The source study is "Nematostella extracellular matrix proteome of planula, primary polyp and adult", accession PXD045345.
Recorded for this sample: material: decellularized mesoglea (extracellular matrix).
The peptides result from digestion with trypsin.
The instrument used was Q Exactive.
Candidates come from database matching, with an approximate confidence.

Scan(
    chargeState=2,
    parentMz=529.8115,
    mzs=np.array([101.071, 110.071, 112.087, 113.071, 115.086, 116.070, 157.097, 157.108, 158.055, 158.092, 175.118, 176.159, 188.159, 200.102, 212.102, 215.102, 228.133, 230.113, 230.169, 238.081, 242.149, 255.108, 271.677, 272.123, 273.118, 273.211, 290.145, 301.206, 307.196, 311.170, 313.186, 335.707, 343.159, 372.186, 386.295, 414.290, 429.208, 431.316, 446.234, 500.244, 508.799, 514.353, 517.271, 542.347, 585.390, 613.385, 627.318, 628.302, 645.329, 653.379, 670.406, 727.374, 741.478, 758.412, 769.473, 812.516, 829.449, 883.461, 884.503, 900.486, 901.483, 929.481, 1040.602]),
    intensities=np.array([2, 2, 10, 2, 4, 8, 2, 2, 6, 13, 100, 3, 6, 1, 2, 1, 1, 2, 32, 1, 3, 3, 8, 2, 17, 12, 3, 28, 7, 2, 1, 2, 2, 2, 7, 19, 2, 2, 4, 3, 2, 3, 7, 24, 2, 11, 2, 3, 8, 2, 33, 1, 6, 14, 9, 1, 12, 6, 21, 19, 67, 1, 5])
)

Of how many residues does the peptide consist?
8 residues.

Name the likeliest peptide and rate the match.
* [+229.1629]-AIQAGVDR - 99%

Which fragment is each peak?
101.07 [Q immonium], 112.09 [R-NH3 immonium], 157.10 [int GV], 157.11 [y1-H2O], 158.09 [y1-NH3], 175.12 [y1], 200.10 [int QA], 215.10 [int VD], 228.13 [int AGV], 230.17 [whole tag], 242.15 [int IQ], 272.12 [int GVD], 273.12 [y2-NH3], 273.21 [a1], 290.15 [y2], 301.21 [b1], 313.19 [int IQA], 343.16 [int AGVD], 372.19 [y3-NH3], 386.30 [a2], 414.29 [b2], 429.21 [y4-NH3], 446.23 [y4], 500.24 [y5-NH3], 514.35 [a3], 517.27 [y5], 542.35 [b3], 585.39 [a4], 613.39 [b4], 627.32 [y6-H2O], 628.30 [y6-NH3], 645.33 [y6], 653.38 [b5-NH3], 670.41 [b5], 741.48 [a6], 758.41 [y7], 769.47 [b6], 884.50 [b7]